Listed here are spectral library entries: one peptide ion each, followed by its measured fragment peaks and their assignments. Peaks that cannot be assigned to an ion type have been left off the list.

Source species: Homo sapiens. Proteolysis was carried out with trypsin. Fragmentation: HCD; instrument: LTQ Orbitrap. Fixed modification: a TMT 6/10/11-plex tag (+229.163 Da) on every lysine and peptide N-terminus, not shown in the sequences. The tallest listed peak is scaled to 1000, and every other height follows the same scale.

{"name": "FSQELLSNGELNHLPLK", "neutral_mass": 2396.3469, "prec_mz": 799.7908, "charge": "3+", "data": [[586.413,1000,"y3"],[110.071,739,"immonium H"],[376.276,472,"y1"],[230.171,377,"cleaved tag"],[721.373,311,"b4"],[834.457,290,"b5"],[947.541,226,"b6"],[699.497,170,"y4"],[489.360,112,"y2"],[1334.682,110,"b10"],[1034.574,81,"b7"],[1561.807,70,"b12"],[252.109,70,"NH internal"],[223.156,70,"HL-CO internal"],[592.330,67,"b3"],[365.194,57,"LNH internal"],[120.081,56,"immonium F"],[377.239,56,"b1"],[251.150,51,"HL internal"],[224.115,43,"NH-CO internal"],[1447.764,42,"b11"],[464.272,42,"b2"],[1148.615,41,"b8"],[693.379,41,"a4"],[259.104,37,"SNG internal"],[806.461,34,"a5"],[1205.638,34,"b9"],[349.244,32,"a1"],[836.559,29,"y5"],[1306.685,26,"a10"],[1016.562,26,"b7-H2O"],[1317.652,26,"b10-NH3"],[301.114,23,"NGE internal"],[1544.795,22,"b12-NH3"],[172.072,22,"NG internal"],[568.403,21,"y3-H2O"]]}
Estimated confidence: almost certain

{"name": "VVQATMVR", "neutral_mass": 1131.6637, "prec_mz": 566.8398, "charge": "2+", "data": [[230.170,1000,"cleaved tag"],[175.119,735,"y1"],[728.451,364,"b5"],[301.244,317,"a1"],[329.239,300,"b1"],[804.440,264,"y7"],[627.402,247,"b4"],[556.365,232,"b3"],[257.161,183,"y2-NH3"],[428.307,181,"b2"],[859.494,150,"b6"],[158.092,114,"y1-NH3"],[710.441,110,"b5-H2O"],[112.087,103,"immonium R-NH3"],[705.372,92,"y6"],[228.134,75,"VQ internal"],[577.313,75,"y5"],[299.171,63,"VQA internal"],[233.096,61,"TM internal"],[841.484,54,"b6-H2O"],[506.277,52,"y4"],[700.458,49,"a5"],[687.355,45,"y6-H2O"],[599.409,40,"a4"],[274.188,39,"y2"]]}
Estimated confidence: almost certain

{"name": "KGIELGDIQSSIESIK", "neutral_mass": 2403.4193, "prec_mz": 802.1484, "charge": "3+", "data": [[586.359,1000,"b7^2+"],[230.171,461,"cleaved tag"],[376.276,303,"y1"],[576.394,213,"y3"],[705.434,186,"y4"],[443.793,175,"b4^2+"],[1171.709,146,"b7"],[642.902,146,"b8^2+"],[489.361,125,"y2"],[992.586,111,"y7"],[707.434,108,"b9^2+ 13C"],[706.931,99,"b9^2+"],[905.546,85,"y6"],[818.520,82,"y5"],[741.440,63,"b10-H2O^2+"],[528.845,62,"b6^2+"],[886.575,56,"b4"],[750.444,54,"b10^2+"],[587.427,45,"b1"],[784.959,43,"b11-H2O^2+"],[1103.620,36,"y8-NH3"],[1120.647,35,"y8"],[500.338,33,"b5^2+"],[729.540,31,"a3"]]}
Estimated confidence: almost certain